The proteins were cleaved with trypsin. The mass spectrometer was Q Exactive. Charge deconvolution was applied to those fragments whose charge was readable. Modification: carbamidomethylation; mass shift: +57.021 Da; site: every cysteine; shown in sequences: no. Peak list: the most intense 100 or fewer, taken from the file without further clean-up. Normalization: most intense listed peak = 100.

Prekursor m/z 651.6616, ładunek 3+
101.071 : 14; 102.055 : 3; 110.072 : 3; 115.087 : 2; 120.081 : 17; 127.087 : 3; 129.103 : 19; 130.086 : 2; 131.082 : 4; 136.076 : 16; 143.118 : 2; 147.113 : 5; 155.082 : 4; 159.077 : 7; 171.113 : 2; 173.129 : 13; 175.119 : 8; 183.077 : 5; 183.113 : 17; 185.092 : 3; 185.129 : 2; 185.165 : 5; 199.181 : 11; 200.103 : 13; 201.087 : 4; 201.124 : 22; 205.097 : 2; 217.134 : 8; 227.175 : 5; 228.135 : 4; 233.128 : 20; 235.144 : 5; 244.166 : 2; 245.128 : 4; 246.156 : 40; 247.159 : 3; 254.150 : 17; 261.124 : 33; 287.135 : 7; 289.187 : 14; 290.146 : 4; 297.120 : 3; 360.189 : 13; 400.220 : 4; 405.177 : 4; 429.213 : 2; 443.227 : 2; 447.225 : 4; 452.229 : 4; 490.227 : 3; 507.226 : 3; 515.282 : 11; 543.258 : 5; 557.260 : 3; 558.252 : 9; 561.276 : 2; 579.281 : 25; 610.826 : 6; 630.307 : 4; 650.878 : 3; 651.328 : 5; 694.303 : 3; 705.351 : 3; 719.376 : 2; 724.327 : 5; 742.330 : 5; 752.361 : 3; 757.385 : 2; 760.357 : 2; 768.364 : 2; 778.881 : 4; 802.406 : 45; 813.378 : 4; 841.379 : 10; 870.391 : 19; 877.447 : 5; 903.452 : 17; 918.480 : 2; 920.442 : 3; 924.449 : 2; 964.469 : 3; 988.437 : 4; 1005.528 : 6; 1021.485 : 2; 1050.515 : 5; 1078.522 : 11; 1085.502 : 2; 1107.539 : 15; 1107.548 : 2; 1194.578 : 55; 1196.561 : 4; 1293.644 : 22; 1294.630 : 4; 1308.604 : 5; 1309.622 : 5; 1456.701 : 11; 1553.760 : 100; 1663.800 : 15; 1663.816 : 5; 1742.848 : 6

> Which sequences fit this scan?
#1 LSAQPYVSGFTPSKEDAR	very high

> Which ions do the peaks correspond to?
y14 = 1553.760 | y11 = 1194.578 | y7 = 802.406 | y2 = 246.156 | PY internal = 261.124 | y12 = 1293.644 | b2 = 201.124 | PY-CO internal = 233.128 | imm. F = 120.081 | b3-H2O = 254.150 | b9 = 903.452 | b2-H2O = 183.113 | imm. Y = 136.076 | y10 = 1107.539 | y15-H2O = 1663.800 | imm. Q = 101.071 | a2 = 173.129 | PYV internal = 360.189 | AQ internal = 200.103 | y13 = 1456.701 | y1 = 175.119 | SA internal = 159.077 | SAQ internal = 287.135 | b10 = 1050.515 | b4 = 400.220 | SA-CO internal = 131.082 | y8++ = 452.229 | PYVS internal = 447.225 | y2 M+1 = 247.159 | y17++ = 920.442 | y6 = 705.351 | imm. E = 102.055 | y4 = 490.227 | PS internal = 185.092 | PSKED internal = 557.260 | y15+++ = 561.276 | GF internal = 205.097 | y8-H2O++ = 443.227 | a3 = 244.166 | y14-H2O++ = 768.364